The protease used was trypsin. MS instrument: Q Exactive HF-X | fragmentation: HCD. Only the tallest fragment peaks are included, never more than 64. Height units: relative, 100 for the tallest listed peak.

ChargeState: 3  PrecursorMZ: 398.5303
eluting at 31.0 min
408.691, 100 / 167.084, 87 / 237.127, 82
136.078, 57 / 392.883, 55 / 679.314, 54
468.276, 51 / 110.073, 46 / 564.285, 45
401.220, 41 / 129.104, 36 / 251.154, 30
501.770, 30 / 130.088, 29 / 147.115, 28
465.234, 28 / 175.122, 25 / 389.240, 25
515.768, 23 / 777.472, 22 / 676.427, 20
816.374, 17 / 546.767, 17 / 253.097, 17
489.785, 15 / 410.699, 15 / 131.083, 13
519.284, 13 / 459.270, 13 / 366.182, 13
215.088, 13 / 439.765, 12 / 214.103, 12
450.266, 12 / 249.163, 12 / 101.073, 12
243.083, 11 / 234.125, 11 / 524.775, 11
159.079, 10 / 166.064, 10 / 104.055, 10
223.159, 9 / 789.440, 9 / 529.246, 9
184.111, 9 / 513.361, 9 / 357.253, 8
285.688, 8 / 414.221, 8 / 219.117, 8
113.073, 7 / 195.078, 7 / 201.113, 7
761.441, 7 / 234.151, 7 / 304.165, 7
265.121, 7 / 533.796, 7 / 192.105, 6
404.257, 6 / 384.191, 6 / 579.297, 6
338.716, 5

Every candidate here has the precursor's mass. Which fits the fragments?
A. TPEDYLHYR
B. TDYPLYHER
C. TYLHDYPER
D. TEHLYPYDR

Answer C: TYLHDYPER.

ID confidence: confident
Assignments: y1 +R (175.122) | y2 +E (304.165) | y3 +P (401.220) | y3^2 (201.113) | y4 +Y (564.285) | y5 +D (679.314) | y6 +H (816.374) | y6^2 (408.691) | y7^2 +L (465.234) | y8^2 +Y (546.767) | b2 +TY (265.121) | y3-NH3 (384.191) | a2 (237.127) | internal LH-CO (223.159) | internal LH (251.154) | internal HD (253.097) | internal LHD (366.182) | internal YLH (414.221) | internal YLHD (529.246) | imm(H) (110.073) | imm(Y) (136.078)
Likely co-fragmented peptide: QMGTTYRPLK (3+), giving y1 (147.115) | y3 (357.253) | y4 (513.361) | y5 (676.427) | y6 (777.472)